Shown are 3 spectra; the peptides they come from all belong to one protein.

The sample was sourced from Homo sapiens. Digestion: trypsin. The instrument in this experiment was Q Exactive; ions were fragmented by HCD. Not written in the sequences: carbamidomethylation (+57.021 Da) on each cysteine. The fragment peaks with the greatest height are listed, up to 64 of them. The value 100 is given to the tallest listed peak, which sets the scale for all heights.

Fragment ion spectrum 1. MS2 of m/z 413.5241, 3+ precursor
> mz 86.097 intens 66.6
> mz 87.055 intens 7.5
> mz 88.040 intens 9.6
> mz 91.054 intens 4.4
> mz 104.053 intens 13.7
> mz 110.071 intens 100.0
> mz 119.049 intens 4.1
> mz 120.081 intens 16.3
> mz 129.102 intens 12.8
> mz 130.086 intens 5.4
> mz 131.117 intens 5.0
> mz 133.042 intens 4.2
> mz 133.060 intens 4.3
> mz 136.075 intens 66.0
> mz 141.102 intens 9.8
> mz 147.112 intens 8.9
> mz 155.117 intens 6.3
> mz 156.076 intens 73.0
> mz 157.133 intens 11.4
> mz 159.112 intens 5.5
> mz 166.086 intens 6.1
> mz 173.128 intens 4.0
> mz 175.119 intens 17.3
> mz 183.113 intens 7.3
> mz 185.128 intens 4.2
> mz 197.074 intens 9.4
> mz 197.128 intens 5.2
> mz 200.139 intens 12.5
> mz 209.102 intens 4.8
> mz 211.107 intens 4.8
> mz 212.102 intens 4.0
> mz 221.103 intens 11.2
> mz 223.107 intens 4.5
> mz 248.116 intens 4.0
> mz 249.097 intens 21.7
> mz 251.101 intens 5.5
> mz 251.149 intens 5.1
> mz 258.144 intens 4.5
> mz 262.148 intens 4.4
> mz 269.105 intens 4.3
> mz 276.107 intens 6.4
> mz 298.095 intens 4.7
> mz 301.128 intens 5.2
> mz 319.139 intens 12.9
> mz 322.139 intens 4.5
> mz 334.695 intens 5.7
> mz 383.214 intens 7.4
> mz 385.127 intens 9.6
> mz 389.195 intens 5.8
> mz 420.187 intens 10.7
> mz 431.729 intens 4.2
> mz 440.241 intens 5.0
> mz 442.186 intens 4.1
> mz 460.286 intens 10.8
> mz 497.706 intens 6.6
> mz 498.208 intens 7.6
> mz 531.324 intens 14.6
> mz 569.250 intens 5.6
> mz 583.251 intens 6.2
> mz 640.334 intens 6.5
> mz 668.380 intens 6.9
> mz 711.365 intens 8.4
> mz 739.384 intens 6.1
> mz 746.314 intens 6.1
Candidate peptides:
1) NLQHYYTYH, probability 0.99
Peaks accounted for: 86.10 imm(L/I), 87.06 a1, 110.07 imm(H), 136.08 imm(Y), 156.08 y1, 200.14 a2, 211.11 b2-NH3, 301.13 y2-H2O, 319.14 y2, 420.19 y3, 442.19 y6++, 497.71 y7-NH3++, 498.21 y7-NH3++ isotope, 583.25 y4, 746.31 y5

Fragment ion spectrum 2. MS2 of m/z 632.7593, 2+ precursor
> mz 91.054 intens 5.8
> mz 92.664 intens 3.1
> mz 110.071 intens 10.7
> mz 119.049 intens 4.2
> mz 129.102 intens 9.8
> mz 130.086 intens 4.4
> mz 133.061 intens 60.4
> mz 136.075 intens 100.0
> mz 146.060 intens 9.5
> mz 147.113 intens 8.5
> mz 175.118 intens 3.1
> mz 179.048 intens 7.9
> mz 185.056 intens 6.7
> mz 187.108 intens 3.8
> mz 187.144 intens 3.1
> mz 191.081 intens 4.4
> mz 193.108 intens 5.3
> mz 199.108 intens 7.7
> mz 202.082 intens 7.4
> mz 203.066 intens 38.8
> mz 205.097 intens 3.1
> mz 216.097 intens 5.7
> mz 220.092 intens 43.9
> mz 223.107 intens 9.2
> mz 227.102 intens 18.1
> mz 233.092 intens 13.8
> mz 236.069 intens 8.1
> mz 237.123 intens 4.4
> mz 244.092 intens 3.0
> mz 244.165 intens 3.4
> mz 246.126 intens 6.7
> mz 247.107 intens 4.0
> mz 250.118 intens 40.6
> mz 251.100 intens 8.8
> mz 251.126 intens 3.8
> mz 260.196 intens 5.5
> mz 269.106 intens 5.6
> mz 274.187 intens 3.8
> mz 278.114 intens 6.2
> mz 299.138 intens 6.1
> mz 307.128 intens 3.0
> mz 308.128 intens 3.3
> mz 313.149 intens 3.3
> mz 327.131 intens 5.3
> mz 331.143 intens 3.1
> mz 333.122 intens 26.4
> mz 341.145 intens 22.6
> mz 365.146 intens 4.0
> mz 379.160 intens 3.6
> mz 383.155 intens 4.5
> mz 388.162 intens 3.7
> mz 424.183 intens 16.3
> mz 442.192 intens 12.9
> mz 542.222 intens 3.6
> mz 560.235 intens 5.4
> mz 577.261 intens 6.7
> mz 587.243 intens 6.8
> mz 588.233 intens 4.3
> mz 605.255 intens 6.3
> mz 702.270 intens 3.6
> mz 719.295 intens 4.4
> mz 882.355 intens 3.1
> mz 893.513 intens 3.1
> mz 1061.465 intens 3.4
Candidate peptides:
1) NYPENTYYSN, probability 0.90
2) NYPETNYYSN, probability 0.05
The order of two neighbouring residues is in doubt.
Peaks accounted for (best match): 133.06 y1, 136.08 imm(Y), 199.11 internal-PE-CO, 202.08 y2-H2O, 203.07 y2-NH3, 216.10 internal-NT, 220.09 y2, 223.11 internal-YS-CO, 227.10 internal-PE, 233.09 internal-YS-H2O, 244.09 internal-EN, 250.12 a2, 251.10 internal-YS, 278.11 b2, 299.14 internal-YY-CO, 327.13 internal-YY, 341.15 internal-PEN, 365.15 y3-H2O, 379.16 internal-NTY, 383.16 y3, 442.19 internal-PENT, 542.22 internal-NTYY, 605.26 internal-PENTY, 702.27 b6-NH3, 719.30 b6, 882.36 b7

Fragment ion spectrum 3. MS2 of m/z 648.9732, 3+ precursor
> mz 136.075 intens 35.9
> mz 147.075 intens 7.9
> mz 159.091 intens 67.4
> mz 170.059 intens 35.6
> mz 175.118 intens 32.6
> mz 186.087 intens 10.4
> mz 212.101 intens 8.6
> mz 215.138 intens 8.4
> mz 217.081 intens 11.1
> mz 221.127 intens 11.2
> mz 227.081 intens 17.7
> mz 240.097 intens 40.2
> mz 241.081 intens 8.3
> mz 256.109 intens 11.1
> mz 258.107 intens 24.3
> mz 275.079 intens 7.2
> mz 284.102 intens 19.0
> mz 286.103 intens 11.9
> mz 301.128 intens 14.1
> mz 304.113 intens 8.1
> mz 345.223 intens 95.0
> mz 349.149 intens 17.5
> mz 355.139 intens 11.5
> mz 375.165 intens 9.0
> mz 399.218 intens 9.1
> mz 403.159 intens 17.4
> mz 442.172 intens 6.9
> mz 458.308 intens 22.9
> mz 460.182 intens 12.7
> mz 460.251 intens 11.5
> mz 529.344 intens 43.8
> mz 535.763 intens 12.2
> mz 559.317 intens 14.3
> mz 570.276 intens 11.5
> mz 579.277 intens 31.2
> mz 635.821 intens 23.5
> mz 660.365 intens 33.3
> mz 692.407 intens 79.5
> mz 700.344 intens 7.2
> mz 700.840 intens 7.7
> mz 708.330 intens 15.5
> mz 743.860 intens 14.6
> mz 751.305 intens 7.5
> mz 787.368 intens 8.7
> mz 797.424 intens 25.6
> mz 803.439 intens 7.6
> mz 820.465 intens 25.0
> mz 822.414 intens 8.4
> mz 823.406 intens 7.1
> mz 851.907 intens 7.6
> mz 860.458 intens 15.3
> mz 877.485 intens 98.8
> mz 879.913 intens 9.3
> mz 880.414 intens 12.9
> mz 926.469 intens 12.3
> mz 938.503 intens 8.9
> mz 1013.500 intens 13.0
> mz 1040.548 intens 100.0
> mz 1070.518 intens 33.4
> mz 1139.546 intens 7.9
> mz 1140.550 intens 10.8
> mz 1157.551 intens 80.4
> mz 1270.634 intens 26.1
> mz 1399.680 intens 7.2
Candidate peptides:
1) WGGASSEISGSEHTVDGIR, probability 0.99
Peaks accounted for: 159.09 imm(W), 175.12 y1, 186.09 internal-GGA, 217.08 internal-SE, 286.10 internal-SSE-H2O, 301.13 b3, 304.11 internal-SSE, 345.22 y3, 399.22 y7++, 460.25 y4, 535.76 y10++, 559.32 y5, 570.28 y11-H2O++, 579.28 y11++, 635.82 y12++, 660.37 y6, 700.34 y13++, 700.84 y13++ isotope, 743.86 y14++, 787.37 y15++, 797.42 y7, 879.91 y18++, 880.41 y18++ isotope, 926.47 y8, 1013.50 y9, 1070.52 y10, 1139.55 y11-H2O, 1140.55 y11-H2O isotope, 1157.55 y11, 1270.63 y12, 1399.68 y13

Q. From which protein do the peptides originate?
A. Carbonic anhydrase 6 (CA6, P23280).

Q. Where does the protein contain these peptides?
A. WGGASSEISGSEHTVDGIR (114-132), NYPENTYYSN (170-179), NLQHYYTYH (208-216).

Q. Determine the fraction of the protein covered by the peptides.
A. Covered: 38 of 308 residues = 12%.